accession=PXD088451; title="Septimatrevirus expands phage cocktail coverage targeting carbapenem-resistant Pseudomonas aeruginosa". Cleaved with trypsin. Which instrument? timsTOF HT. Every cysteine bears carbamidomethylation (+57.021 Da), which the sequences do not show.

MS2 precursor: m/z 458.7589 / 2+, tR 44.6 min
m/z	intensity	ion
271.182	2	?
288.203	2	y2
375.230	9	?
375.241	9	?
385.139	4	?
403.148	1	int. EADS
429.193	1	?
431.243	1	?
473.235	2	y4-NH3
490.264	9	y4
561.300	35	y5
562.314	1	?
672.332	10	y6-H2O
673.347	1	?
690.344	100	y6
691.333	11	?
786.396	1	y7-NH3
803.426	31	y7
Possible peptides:
- LLEADSIR	0.99
Modified residues: none | Monoisotopic mass: 915.5025 Da | Residues whose order the peaks leave open: D5-S6, I7-R8